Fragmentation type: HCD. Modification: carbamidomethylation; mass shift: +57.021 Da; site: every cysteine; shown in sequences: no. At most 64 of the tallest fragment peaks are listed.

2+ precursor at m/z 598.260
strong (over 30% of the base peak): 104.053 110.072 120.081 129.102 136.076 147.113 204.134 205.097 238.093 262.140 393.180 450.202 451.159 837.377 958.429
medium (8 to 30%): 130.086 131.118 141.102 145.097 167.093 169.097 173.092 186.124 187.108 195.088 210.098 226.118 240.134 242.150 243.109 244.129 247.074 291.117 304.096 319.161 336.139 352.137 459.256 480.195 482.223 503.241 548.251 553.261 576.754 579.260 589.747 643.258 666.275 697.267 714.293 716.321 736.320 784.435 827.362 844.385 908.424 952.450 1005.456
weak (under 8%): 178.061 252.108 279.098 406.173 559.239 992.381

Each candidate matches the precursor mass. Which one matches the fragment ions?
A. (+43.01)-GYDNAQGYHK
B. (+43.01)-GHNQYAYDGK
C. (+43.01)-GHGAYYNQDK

B, i.e. (+43.01)-GHNQYAYDGK. The counts of b and y ions that match are 2 for A, 15 for B and 5 for C.

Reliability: 99%
Annotation: 147.113: y1, 204.134: y2, 319.161: y3, 482.223: y4, 553.261: y5, 716.321: y6, 844.385: y7, 958.429: y8, 548.251: y9++, 238.093: b2, 352.137: b3, 480.195: b4, 643.258: b5, 714.293: b6, 992.381: b8, 129.102: y1-H2O, 130.086: y1-NH3, 186.124: y2-H2O, 187.108: y2-NH3, 827.362: y7-NH3, 697.267: b6-NH3, 210.098: a2, 589.747: precursor-NH3++, 243.109: NQ internal, 252.108: HN internal, 279.098: YD internal, 406.173: NQY internal, 110.072: immonium H, 136.076: immonium Y